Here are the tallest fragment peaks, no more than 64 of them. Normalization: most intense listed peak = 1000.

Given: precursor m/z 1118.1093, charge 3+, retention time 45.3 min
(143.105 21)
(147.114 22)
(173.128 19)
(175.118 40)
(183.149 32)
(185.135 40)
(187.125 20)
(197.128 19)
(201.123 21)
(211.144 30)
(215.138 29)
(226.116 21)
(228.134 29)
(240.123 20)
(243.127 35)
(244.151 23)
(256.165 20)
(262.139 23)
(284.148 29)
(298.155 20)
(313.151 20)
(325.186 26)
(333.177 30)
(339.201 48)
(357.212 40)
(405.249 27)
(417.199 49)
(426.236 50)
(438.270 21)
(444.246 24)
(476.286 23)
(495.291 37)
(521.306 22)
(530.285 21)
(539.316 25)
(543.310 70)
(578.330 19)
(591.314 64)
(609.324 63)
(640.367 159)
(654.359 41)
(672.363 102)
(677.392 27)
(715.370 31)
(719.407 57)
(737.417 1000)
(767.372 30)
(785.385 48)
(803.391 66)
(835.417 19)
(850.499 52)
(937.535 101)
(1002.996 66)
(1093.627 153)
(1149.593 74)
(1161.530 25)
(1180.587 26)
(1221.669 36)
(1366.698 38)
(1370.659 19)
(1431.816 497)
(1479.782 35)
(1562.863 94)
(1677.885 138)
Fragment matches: no assignments
Putative peptide: no reliable match
Observed mass: 3351.306 Da

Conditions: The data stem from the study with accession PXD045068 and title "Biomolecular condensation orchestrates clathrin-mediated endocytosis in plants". organism=Arabidopsis thaliana. The study asks how the disordered TPLATE complex subunits AtEH1 and AtEH2 drive biomolecular condensation during clathrin-mediated endocytosis in plants. Proximity labelling with AtEH1 fused to TurboID in Arabidopsis cell suspension cultures identified proximal proteins, compared against a large set of TurboID experiments with unrelated baits. Recorded for this sample: strain: PSB-D; material: cell suspension culture. Proteolysis: trypsin. The measurements were made on Q Exactive.